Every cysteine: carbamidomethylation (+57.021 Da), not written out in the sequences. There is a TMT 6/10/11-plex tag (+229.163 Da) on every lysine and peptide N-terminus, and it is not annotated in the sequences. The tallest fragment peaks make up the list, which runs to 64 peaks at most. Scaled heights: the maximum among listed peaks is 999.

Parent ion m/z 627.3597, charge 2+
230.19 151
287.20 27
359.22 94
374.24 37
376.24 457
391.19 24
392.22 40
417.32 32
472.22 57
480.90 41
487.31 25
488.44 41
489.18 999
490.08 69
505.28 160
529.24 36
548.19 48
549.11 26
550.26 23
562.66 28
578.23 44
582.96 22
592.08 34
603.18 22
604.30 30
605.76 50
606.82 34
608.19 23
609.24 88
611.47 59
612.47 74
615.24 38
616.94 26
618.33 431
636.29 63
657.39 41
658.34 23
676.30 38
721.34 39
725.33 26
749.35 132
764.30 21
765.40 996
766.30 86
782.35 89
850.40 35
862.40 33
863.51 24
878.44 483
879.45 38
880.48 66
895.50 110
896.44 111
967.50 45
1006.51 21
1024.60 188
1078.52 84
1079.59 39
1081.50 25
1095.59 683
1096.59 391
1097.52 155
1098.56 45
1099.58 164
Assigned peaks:
y1 +K: 376.24
y2 +E: 505.28
y4 +FL: 765.40
y5 +D: 880.48
y6 +S: 967.50
b1 +G: 287.20
b2 +S: 374.24
b3 +D: 489.18
b4 +F: 636.29
b5 +L: 749.35
b6 +E: 878.44
y1-NH3: 359.22
y2-H2O: 487.31
y5-H2O: 862.40
a5: 721.34
a6: 850.40
b3 13C: 490.08
y4 13C: 766.30
b6 13C: 879.45
Top candidate: GSDFLEK (almost certain, 99%)
Molecular formula: C51[13C]8H94N10[15N]2O17
Monoisotopic mass: 1252.7069 Da
Mass error: -1.6 ppm
Share of listed intensity explained: 51%
Backbone bonds with an ion: 6 of 6
Source protein: Acyl-coenzyme A diphosphatase NUDT19 (Nudt19, Q6AYD9)
Protein positions: 294-300
Neutral mass: 1252.705 Da

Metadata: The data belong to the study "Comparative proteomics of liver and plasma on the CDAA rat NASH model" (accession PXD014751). Origin (species): Rattus norvegicus. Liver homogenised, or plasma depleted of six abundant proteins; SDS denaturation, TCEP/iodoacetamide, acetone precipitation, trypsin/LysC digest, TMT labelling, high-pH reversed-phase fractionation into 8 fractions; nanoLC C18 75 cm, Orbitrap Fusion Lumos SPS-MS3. Experimental condition: strain: Han Wistar (RjHan:WI); time: 12 weeks on diet; diet: CDAA and CSAA animals mixed in one TMT plex. The protein sample was treated with trypsin for digestion. Fragmentation: CID; instrument: Orbitrap Fusion Lumos. Expect fragment mass errors of up to 0.5 m/z.